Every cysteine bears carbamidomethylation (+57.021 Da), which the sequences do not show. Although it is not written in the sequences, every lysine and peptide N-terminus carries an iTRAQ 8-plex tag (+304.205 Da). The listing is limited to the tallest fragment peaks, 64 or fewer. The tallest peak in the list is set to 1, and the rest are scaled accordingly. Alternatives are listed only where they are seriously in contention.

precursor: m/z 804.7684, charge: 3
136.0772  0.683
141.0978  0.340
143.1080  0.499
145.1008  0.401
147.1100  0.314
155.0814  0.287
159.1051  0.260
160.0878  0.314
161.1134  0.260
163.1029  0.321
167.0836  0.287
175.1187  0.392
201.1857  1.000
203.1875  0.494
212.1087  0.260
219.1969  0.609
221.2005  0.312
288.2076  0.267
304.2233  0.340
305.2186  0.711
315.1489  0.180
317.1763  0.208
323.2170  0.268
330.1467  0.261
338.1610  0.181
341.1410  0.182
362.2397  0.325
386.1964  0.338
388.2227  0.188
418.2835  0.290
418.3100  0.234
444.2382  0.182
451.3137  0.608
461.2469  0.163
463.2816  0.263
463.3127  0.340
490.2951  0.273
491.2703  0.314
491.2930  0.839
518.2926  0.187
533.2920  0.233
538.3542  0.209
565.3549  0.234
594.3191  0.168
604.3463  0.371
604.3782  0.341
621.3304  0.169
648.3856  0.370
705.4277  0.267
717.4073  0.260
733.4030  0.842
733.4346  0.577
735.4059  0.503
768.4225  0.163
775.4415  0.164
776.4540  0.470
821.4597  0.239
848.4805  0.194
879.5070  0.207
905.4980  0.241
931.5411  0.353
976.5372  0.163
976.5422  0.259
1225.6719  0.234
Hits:
1. ITESITFEPNPGAWNK - good, 90%
Mods: only the fixed ones | Molecular formula: C96[13C]14H170N26[15N]2O32 | Error: -4.7 ppm | Cleavages seen: 8 of 15 | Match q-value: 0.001 | From protein: Serine carboxypeptidase-like (Ahy_A04g019931, A0A445DGV1) | Position in protein: 97-112 | Species: Arachis hypogaea | Neutral mass: 2411.283 Da | Order taken from the database: I1-E3, T6-E8, P9-N10, G12-W14
Peak annotations: 451.3137 -> y1+ | 735.4059 -> b4+ | 648.3856 -> b3+ | 931.5411 -> b6-H2O+ | 717.4073 -> b4-H2O+ | 976.5422 -> y6+ | 565.3549 -> y2+ | 1225.6719 -> b8+ | 879.5070 -> y5+ | 848.4805 -> b5+ | 594.3191 -> y8++

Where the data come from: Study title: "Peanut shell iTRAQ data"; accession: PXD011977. The sample was sourced from Arachis hypogaea. Sample details: run type: fraction series; material: shell; extract: high-pH reversed-phase peptide fraction; itraq channels: mixed treatment conditions. Digestion protease: trypsin. Acquired on TripleTOF 5600.